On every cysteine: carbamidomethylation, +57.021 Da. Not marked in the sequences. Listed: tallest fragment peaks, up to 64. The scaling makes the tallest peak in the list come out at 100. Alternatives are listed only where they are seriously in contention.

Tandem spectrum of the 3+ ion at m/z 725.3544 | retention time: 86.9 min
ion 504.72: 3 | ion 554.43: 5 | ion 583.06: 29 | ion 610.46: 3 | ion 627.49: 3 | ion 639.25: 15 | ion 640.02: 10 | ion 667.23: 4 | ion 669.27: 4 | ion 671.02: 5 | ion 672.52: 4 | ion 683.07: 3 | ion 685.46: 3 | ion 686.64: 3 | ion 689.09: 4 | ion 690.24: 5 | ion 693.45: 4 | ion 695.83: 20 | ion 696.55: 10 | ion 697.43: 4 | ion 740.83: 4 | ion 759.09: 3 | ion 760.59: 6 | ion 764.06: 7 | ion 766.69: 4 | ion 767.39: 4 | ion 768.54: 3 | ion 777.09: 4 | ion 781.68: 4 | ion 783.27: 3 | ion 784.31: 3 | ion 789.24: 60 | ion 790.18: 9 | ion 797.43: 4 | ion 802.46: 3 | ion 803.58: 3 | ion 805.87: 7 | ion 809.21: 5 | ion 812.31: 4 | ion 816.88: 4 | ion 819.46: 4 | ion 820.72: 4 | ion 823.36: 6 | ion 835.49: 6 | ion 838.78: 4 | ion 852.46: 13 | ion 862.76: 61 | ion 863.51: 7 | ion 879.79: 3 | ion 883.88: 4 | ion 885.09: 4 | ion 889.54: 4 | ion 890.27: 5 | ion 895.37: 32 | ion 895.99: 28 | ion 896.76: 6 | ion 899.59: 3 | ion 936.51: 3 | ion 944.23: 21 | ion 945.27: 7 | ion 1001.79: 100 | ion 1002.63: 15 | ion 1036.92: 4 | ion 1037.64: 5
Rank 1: TADYFWLIGVTSWGKGCGR - 99%
Chemical formula: C100H144N26O27S
Monoisotopic mass: 2173.0415 Da
Share of listed intensity explained: 48%
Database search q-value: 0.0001
Protein's organism: Gallus gallus
Residues the ladder does not order: T1-A2, G9-R19
Labelled peaks:
583.06  y11++
639.25  y12++
695.83  y13++
789.24  y14++
862.76  y15++
944.23  y16++
1001.79  y17++

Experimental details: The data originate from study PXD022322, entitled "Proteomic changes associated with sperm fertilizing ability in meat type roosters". Sample source (organism): Gallus gallus. Peptides were generated by digestion with trypsin. Instrument for these spectra: LTQ Orbitrap Velos. MS2 resolution: low (0.5 m/z tolerance).